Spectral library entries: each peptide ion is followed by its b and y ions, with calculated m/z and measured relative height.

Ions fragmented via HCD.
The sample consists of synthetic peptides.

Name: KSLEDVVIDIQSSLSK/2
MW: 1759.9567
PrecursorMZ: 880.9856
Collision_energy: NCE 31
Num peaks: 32
147.113 135 y1+
216.134 211 b2+
234.145 397 y2+
329.218 152 b3+
347.229 153 y3+
434.261 158 y4+
458.261 200 b4+
500.271 35 b9++
521.293 288 y5+
556.814 80 b10++
573.288 405 b5+
620.843 39 b11++
649.352 282 y6+
664.359 73 b12++
672.356 539 b6+
762.436 449 y7+
771.425 599 b7+
877.463 684 y8+
884.509 416 b8+
990.547 958 y9+
999.536 439 b9+
1089.615 999 y10+
1112.620 250 b10+
1188.683 379 y11+
1240.678 129 b11+
1303.710 420 y12+
1414.742 88 b13+
1432.753 263 y13+
1527.826 83 b14+
1545.837 165 y14+
1614.859 55 b15+
1632.869 259 y15+

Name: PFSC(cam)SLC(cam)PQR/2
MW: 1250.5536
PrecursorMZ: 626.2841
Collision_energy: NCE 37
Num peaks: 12
175.119 153 y1+
245.128 244 b2+
303.178 11 y2+
332.160 109 b3+
400.230 269 y3+
492.191 10 b4+
560.261 212 y4+
673.345 135 y5+
760.377 314 y6+
920.408 260 y7+
1007.440 999 y8+
1154.508 420 y9+

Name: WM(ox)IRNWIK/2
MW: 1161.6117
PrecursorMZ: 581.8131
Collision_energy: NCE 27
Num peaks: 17
147.113 959 y1+
260.197 228 y2+
334.122 144 b2+
415.256 26 y6++
446.276 67 y3+
447.206 26 b3+
452.218 673 b6++
488.773 150 y7++
508.760 128 b7++
560.319 59 y4+
603.307 58 b4+
716.420 105 y5+
717.350 134 b5+
829.504 269 y6+
903.429 849 b6+
976.540 75 y7+
1016.513 999 b7+

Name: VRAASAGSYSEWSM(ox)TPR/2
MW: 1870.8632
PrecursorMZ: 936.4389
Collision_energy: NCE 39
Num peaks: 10
175.119 347 y1+
256.177 303 b2+
272.172 999 y2+
327.214 125 b3+
373.219 200 y3+
613.342 97 b7+
863.437 128 b9+
950.469 189 b10+
1079.512 734 b11+
1352.623 128 b13+

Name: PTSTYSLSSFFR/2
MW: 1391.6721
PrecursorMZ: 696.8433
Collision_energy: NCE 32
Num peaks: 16
175.119 85 y1+
199.108 290 b2+
286.140 68 b3+
322.187 29 y2+
387.187 70 b4+
469.256 37 y3+
550.251 16 b5+
556.288 109 y4+
637.283 15 b6+
643.320 348 y5+
756.404 245 y6+
843.436 782 y7+
1006.499 558 y8+
1107.547 324 y9+
1194.579 999 y10+
1295.627 562 y11+

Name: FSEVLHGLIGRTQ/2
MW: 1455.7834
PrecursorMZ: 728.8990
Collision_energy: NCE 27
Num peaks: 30
147.076 38 y1+
235.108 90 b2+
248.124 73 y2+
364.150 406 b3+
404.225 67 y3+
441.251 668 y8++
461.247 514 y4+
463.219 413 b4+
497.793 287 y9++
547.327 243 y10++
574.331 310 y5+
576.303 151 b5+
605.341 148 b11++
611.849 191 y11++
655.365 160 y12++
655.864 217 b12++
687.415 151 y6+
713.362 408 b6+
744.436 999 y7+
770.383 97 b7+
881.495 661 y8+
883.467 118 b8+
994.579 256 y9+
996.551 125 b9+
1053.573 20 b10+
1093.648 38 y10+
1209.674 14 b11+
1222.690 20 y11+
1309.722 5 y12+
1310.722 12 b12+

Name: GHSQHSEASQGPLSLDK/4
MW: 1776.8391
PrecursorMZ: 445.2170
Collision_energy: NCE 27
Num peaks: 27
147.113 111 y1+
195.088 141 b2+
231.632 11 y4++
262.140 269 y2+
282.120 10 b3+
307.798 16 b9+++
317.638 41 b6++
336.700 486 y6++
350.485 19 b10+++
365.211 59 y7++
369.492 54 b11+++
375.224 167 y3+
382.160 130 b7++
417.678 398 b8++
429.240 17 y8++
461.194 450 b9++
462.256 831 y4+
525.223 134 b10++
547.237 42 b5+
553.734 999 b11++
575.340 467 y5+
602.260 15 b12++
672.393 321 y6+
729.414 194 y7+
763.312 34 b7+
834.349 64 b8+
921.381 37 b9+

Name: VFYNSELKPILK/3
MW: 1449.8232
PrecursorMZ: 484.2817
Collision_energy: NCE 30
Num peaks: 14
147.113 272 y1+
187.144 27 y3++
247.144 161 b2+
260.197 107 y2+
464.297 97 y8++
470.334 179 y4+
521.319 242 y9++
598.429 53 y5+
602.850 999 y10++
676.385 667 y11++
711.513 90 y6+
840.555 46 y7+
927.587 150 y8+
1041.630 109 y9+

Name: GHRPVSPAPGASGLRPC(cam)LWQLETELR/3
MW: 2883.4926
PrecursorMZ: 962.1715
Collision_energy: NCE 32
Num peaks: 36
175.119 323 y1+
195.088 172 b2+
288.203 591 y2+
351.189 484 b3+
401.720 40 b8++
478.757 38 b10++
514.275 20 b11++
518.293 175 y4+
547.310 25 b5+
634.342 46 b6+
647.336 36 y5+
720.895 200 b15++
722.866 61 y11++
760.420 47 y6+
802.432 147 b8+
885.970 41 y14++
888.479 49 y7+
905.978 84 b18++
956.506 409 b10+
999.018 122 b19++
1027.543 41 b11+
1042.041 59 y18++
1063.047 86 b20++
1074.558 113 y8+
1114.575 24 b12+
1119.589 38 b21++
1126.086 164 y20++
1169.602 51 y21++
1171.597 38 b13+
1184.111 170 b22++
1187.642 49 y9+
1219.136 32 y22++
1267.663 999 y23++
1299.156 347 b24++
1355.698 59 b25++
1444.725 186 y11+